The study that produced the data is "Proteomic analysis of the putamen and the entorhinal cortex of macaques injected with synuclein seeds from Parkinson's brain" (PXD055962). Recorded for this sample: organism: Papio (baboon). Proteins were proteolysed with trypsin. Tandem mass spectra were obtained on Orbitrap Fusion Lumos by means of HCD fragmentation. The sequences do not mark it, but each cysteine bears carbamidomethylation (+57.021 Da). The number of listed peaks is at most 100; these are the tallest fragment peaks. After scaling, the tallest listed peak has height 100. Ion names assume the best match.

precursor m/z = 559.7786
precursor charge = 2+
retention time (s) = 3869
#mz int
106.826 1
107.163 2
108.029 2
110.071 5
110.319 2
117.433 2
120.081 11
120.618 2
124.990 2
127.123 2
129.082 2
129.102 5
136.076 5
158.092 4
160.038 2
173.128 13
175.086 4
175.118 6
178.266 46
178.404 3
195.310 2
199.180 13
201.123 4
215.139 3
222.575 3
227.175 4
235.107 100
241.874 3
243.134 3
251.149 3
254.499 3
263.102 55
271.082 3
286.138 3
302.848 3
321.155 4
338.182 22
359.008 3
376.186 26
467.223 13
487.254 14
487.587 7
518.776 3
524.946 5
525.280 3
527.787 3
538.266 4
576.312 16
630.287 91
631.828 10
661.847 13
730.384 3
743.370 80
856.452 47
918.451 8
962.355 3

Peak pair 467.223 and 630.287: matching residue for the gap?
A gap of 163.064 fits tyrosine (Y), residue mass 163.063.

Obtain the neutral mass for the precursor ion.
1117.543 Da, found by subtracting 1.00728 from the m/z and multiplying the difference by 2.

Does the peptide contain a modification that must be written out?
The answer is no.

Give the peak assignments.
175.12 -> y(1) +R, 338.18 -> y(2) +Y, 467.22 -> y(3) +E, 630.29 -> y(4) +Y, 743.37 -> y(5) +I, 856.45 -> y(6) +L, 263.10 -> b(2) +DF, 376.19 -> b(3) +L, 158.09 -> y(1)-NH3, 321.16 -> y(2)-NH3, 235.11 -> a(2), 199.18 -> LI-CO internal, 227.18 -> LI internal, 120.08 -> Imm-F, 136.08 -> Imm-Y

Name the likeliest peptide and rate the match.
DFLIYEYR
Match probability: 99%

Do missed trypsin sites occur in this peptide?
It has none.

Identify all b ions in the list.
b2 and b3.